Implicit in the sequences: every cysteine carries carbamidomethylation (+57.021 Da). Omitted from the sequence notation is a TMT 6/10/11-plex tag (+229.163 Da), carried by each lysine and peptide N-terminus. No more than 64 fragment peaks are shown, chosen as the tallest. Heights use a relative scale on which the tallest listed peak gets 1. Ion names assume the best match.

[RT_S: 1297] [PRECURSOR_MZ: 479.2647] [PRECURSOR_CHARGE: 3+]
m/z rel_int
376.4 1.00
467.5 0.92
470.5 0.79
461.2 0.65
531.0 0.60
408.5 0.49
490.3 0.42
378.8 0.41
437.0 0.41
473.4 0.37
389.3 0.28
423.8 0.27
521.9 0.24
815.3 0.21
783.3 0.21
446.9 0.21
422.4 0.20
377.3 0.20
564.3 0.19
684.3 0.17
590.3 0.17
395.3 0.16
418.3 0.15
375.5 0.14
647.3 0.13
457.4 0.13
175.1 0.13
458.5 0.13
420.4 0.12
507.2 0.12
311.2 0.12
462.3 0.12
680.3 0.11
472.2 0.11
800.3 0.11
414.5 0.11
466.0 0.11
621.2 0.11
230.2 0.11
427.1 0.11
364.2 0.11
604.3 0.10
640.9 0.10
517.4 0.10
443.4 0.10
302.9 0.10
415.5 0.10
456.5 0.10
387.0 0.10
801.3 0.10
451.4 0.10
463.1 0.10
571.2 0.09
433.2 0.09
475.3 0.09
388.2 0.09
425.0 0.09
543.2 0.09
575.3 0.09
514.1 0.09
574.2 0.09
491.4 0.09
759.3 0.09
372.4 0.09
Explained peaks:
- 376.4: y1
- 490.3: y2
- 395.3: y5(2+)
- 423.8: y6(2+)
- 590.3: b3
- 647.3: b4
- 815.3: b6
- 408.5: b6(2+)
- 531.0: b8(2+)
- 604.3: y3-NH3
- 377.3: y1 M+1
- 491.4: y2 M+1
Proposed peptide: CTVGPAMNK (confidence 0.99)
Elemental formula: C55[13C]8H108N14[15N]2O17S2 | Theoretical neutral mass: 1434.7729 Da | Precursor mass error: -0.4 ppm | Intensity explained: 30% | From protein: Hepatocyte growth factor receptor (MET, P08581) | Location: 624-632 | Organism: Homo sapiens | Observed mass: 1434.772 Da | Stretches of unproven order: C1-V3, P5-A6

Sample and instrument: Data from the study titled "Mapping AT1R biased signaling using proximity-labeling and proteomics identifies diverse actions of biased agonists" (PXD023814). Species of origin: Homo sapiens. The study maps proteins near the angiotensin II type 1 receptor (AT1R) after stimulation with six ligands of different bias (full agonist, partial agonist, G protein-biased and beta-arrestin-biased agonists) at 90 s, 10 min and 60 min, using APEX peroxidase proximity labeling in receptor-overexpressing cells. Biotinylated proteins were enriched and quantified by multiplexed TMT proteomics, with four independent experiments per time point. Conditions of this sample: material: cells (streptavidin-enriched proximity-labeled proteins); genotype: doxycycline-inducible AT1R-APEX overexpression; extract: biotin-streptavidin enrichment; method: TMT multiplexed labeling, Orbitrap. The enzyme used for digestion was trypsin. Fragmentation type: CID. Fragment masses are of low resolution, good to about 0.5 m/z.